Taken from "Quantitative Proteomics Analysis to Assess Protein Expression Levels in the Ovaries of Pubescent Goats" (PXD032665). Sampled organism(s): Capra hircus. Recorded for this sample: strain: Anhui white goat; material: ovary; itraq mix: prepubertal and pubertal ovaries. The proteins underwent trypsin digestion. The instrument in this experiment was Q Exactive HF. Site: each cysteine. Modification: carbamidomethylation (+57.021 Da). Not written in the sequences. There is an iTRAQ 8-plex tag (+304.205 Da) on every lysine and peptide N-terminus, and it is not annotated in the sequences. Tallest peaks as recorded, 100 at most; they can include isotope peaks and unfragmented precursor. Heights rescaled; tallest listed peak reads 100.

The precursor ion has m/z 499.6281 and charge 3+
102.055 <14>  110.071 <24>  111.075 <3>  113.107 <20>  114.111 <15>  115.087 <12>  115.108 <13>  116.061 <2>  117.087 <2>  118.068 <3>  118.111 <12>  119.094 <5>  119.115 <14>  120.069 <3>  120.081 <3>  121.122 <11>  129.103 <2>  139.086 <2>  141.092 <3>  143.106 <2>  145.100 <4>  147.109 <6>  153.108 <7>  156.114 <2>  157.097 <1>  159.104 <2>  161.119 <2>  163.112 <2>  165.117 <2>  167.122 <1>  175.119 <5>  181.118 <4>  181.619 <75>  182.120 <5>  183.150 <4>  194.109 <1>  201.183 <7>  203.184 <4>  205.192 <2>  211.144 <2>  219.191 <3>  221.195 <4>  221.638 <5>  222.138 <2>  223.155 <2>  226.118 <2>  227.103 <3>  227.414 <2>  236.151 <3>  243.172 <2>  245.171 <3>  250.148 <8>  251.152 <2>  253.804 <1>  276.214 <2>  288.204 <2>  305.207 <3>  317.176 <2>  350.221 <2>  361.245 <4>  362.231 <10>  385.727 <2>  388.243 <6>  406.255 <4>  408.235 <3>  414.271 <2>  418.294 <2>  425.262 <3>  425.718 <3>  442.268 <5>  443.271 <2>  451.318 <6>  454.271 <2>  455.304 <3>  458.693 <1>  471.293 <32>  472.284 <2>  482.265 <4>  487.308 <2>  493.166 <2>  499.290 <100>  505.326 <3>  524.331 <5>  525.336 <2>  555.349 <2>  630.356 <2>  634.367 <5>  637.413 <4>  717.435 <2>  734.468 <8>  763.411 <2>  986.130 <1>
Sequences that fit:
#1 TVEEPLVHLR, probability 0.99
Modifications: only the fixed ones | Explained intensity: 29% | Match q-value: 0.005 | Protein match: COMM domain containing 4 (COMMD4, A0A8C2R7K1) | Position in protein: 149-158 | Protein's organism: Capra hircus | Precursor neutral mass: 1495.862 Da | Residues the ladder does not order: none
Fragment assignments:
* 175.119 = y1
* 288.204 = y2
* 425.262 = y3
* 524.331 = y4
* 637.413 = y5
* 734.468 = y6
* 406.255 = b1
* 505.326 = b2
* 634.367 = b3
* 763.411 = b4
* 408.235 = y3-NH3
* 717.435 = y6-NH3
* 102.055 = imm. E
* 110.071 = imm. H
* 113.107 = reporter ion
* 114.111 = reporter ion
* 115.108 = reporter ion
* 118.111 = reporter ion
* 119.115 = reporter ion
* 121.122 = reporter ion
* 111.075 = imm. H M+1
* 525.336 = y4 M+1